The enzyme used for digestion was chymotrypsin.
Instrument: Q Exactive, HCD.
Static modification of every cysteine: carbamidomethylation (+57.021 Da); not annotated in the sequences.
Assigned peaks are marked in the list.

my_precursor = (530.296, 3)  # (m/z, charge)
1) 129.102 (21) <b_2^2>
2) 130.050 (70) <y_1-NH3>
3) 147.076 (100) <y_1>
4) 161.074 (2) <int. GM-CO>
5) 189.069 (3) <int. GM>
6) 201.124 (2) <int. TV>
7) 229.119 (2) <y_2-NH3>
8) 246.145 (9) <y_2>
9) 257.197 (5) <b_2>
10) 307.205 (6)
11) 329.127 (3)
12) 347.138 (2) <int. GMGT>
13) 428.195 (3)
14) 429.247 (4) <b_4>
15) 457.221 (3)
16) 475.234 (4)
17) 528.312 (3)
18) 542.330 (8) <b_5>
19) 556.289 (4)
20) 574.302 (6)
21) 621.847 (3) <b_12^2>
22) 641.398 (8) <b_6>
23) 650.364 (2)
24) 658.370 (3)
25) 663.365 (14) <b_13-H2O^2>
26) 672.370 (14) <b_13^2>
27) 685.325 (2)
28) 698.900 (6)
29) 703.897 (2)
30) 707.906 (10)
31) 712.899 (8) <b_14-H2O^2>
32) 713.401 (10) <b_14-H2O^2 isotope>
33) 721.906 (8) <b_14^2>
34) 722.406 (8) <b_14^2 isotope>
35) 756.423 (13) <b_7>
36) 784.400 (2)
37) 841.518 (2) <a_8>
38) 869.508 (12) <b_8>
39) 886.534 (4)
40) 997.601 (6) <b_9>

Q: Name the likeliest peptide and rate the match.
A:
  KKGDIVDIKGMGTVQ | confident

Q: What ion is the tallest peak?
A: You are looking at y_1 at m/z 147.076, which corresponds to the last residue (Q), charge 1+.

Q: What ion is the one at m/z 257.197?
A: What appears at m/z 257.197 is b_2, namely the first 2 residues (KK), charge 1+.

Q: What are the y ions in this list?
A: y1 and y2.

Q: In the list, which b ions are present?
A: b2, b4, b5, b6, b7, b8, b9, b12, b13 and b14.